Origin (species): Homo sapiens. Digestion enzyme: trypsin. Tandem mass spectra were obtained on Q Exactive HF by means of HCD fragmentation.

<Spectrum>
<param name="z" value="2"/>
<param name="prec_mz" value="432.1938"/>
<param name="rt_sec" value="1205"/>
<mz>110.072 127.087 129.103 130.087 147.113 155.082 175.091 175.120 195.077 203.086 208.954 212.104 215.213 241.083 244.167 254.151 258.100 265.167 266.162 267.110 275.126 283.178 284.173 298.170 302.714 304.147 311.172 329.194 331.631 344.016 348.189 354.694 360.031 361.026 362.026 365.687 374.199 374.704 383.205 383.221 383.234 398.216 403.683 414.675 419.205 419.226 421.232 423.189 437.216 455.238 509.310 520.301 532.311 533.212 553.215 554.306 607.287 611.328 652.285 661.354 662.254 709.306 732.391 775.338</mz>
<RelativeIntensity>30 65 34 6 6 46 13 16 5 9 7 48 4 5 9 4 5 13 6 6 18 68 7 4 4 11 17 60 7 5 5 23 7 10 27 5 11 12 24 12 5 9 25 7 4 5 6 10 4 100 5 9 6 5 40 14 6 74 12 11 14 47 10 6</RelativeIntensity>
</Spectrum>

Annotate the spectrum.
455.238 is y5-H3PO4, 611.328 is y7-H3PO4, 283.178 is a4, 127.087 is a2, 329.194 is y3, 212.104 is b3, 709.306 is y7, 155.082 is b2, 553.215 is y5, 403.683 is y8++, 383.205 is p-H3PO4++, 354.694 is y8-H3PO4++, 311.172 is b4, 175.120 is y1, 554.306 is y6-H3PO4, 652.285 is y6, 423.189 is p-H2O++, 398.216 is y4-H3PO4, 437.216 is b6-H3PO4, 254.151 is PGV internal

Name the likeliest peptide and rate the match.
GPGVGS[+79.9663]PGR, probability 0.99

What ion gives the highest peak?
Ion: y5-H3PO4. m/z: 455.238. Corresponds to the last 5 residues (GSPGR), charge 1+ after loss of phosphoric acid.

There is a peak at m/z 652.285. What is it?
Peak m/z 652.285 -> y6: the last 6 residues (VGSPGR), charge 1+.